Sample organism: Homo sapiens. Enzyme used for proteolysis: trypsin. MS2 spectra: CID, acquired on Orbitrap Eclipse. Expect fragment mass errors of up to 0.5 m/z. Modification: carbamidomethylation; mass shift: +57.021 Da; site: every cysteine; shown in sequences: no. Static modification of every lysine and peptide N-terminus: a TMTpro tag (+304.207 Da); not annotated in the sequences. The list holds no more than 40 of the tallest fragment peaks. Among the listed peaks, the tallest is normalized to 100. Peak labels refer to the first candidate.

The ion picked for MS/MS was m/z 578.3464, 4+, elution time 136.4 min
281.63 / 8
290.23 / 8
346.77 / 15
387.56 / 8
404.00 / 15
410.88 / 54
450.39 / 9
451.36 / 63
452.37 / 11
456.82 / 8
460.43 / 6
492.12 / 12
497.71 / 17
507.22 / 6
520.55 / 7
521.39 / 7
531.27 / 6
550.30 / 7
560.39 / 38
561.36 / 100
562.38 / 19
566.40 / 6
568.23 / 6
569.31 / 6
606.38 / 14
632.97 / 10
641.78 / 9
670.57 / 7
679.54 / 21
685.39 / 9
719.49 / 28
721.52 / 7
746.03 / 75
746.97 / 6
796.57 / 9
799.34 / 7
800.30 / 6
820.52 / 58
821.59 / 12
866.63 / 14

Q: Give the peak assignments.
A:
y_1 451.36
y_2^2 290.23
y_3^2 346.77
y_4^2 404.00
y_10^2 746.03
y_11^2 796.57
b_3 606.38
b_4 719.49
b_5 820.52
b_5^2 410.88
b_10^2 679.54
b_13^2 866.63
y_2-18 561.36
b_10-18^2 670.57
y_1+i 452.37
y_2-18+i 562.38
b_5+i 821.59

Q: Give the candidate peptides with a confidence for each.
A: {"ISTITPQIQAFNLQK": "99%"}

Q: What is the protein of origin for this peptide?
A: Cell division cycle protein 27 homolog (CDC27, P30260), residues 442 to 456.

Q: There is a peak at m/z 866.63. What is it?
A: The signal at m/z 866.63 corresponds to b_13^2, namely the first 13 residues (ISTITPQIQAFNL), charge 2+.

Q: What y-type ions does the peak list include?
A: y1, y2, y3, y4, y10 and y11.

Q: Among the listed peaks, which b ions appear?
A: b3, b4, b5, b10 and b13.